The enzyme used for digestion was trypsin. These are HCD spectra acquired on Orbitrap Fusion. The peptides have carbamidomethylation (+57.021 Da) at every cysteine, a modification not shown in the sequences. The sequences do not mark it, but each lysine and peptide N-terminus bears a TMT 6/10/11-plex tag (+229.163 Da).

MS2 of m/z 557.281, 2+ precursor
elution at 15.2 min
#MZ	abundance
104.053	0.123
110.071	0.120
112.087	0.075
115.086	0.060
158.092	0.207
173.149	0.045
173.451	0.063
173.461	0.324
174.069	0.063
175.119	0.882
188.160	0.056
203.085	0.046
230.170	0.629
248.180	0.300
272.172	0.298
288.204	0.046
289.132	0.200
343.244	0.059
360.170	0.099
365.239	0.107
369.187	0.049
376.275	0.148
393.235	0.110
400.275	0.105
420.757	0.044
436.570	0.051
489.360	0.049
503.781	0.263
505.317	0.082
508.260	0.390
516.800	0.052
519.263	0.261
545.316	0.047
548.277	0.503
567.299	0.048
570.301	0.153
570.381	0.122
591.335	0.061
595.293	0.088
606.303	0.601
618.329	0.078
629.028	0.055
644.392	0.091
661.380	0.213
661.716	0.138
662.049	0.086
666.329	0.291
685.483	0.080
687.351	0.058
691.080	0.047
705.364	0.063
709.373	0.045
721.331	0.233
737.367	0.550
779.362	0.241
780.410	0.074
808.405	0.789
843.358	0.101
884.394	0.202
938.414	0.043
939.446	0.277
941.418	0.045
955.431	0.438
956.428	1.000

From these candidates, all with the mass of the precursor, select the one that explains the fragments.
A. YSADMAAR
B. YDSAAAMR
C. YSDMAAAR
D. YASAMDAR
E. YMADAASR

Selected: B, YDSAAAMR. b and y ion matches: 5 for A, 10 for B, 6 for C, 4 for D and 4 for E.

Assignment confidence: 99%
Labelled peaks: {"y1": 175.119, "y6": 606.303, "y7": 721.331, "b1": 393.235, "b2": 508.260, "b3": 595.293, "b4": 666.329, "b5": 737.367, "b6": 808.405, "b7": 939.446, "y1-NH3": 158.092, "y2-NH3": 289.132, "y3-NH3": 360.170, "a1": 365.239, "a3": 567.299, "a5": 709.373, "a6": 780.410, "precursor-H2O²⁺": 548.277, "int(AM)": 203.085, "immonium M": 104.053, "immonium R-NH3": 112.087, "intact tag": 230.170}